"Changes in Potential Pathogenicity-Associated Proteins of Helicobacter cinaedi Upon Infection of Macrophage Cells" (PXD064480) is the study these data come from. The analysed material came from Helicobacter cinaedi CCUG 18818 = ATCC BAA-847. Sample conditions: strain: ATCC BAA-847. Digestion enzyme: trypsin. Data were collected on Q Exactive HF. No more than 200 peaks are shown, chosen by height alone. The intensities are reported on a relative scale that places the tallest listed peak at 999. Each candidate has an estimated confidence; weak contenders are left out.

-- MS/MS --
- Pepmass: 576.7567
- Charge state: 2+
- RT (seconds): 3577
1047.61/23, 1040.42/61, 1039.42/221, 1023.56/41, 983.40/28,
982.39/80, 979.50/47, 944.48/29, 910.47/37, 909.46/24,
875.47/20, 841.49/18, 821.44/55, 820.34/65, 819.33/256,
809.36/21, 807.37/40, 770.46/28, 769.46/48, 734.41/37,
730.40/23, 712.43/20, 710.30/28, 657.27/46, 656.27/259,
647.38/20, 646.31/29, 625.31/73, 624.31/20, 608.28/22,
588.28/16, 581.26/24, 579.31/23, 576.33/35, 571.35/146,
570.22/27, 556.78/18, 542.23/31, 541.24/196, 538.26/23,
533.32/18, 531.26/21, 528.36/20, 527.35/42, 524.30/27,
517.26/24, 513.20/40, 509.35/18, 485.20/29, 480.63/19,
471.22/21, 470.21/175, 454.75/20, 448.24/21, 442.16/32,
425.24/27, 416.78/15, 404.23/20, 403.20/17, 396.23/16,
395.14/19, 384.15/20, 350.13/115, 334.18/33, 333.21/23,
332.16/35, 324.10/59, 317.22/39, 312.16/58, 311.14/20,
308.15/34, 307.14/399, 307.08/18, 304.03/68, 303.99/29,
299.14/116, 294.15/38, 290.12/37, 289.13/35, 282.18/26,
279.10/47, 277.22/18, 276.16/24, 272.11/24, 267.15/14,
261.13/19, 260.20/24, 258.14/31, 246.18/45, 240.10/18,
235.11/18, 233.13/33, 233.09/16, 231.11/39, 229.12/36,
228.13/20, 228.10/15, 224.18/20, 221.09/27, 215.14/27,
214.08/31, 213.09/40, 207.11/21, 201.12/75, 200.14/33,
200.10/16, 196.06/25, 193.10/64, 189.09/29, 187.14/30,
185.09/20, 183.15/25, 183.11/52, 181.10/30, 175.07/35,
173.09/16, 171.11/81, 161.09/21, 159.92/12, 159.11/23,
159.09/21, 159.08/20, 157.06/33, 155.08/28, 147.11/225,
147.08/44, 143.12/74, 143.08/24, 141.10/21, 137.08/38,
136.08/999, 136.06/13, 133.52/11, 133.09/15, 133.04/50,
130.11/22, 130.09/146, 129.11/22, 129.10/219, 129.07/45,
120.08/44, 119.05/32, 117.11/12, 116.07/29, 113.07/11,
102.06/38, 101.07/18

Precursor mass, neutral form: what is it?
(m/z − 1.00728) × 2 = 1151.499 Da.

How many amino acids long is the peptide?
A total of 9 residues.

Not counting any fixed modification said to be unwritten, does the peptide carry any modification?
Yes, this peptide has carbamidomethylation on C8.

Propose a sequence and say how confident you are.
LGYYDAYC(cam)K, almost certain, 99%

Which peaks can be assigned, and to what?
129.10 [y1-18], 130.09 [y1-17], 130.11 [y1-18+i], 133.04 [imm C(cam)], 136.08 [imm Y], 137.08 [imm Y+i], 143.12 [a2], 147.11 [y1], 171.11 [b2], 193.10 [int GY-28], 207.11 [int AY-28], 221.09 [int GY], 235.11 [int AY], 279.10 [int YD], 289.13 [y2-18], 290.12 [y2-17], 307.14 [y2], 308.15 [y2+i], 324.10 [int YC(cam)], 334.18 [b3], 350.13 [int YDA], 384.15 [int GYY], 395.14 [int AYC(cam)], 442.16 [int YYD], 470.21 [y3], 513.20 [int YYDA], 541.24 [y4], 656.27 [y5], 657.27 [y5+i], 819.33 [y6], 820.34 [y6+i], 982.39 [y7], 983.40 [y7+i], 1039.42 [y8], 1040.42 [y8+i]